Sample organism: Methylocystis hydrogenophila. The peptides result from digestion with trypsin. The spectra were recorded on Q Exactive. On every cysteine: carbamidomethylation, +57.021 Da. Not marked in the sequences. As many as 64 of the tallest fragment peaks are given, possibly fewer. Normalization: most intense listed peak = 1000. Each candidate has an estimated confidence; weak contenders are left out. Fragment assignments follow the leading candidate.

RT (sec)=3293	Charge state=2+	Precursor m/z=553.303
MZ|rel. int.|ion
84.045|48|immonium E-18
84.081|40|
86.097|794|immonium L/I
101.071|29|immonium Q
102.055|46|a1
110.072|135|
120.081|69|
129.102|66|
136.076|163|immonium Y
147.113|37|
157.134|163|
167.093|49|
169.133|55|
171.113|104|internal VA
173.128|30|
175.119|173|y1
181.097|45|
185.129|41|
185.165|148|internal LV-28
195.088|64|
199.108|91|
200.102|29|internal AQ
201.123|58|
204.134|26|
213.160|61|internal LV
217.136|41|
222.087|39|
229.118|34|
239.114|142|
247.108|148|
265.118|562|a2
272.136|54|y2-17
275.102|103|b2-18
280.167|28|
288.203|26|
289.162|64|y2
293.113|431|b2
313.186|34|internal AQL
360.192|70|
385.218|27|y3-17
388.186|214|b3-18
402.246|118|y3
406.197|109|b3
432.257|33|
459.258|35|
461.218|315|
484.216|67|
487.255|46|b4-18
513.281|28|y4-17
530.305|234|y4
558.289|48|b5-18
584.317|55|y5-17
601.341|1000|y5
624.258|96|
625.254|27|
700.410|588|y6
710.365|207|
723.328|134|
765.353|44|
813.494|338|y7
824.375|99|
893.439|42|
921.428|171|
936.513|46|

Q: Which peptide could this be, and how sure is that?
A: EYLVAQLNR [almost certain, 99%]

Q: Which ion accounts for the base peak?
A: What appears at m/z 601.341 is y5, namely the last 5 residues (AQLNR), charge 1+.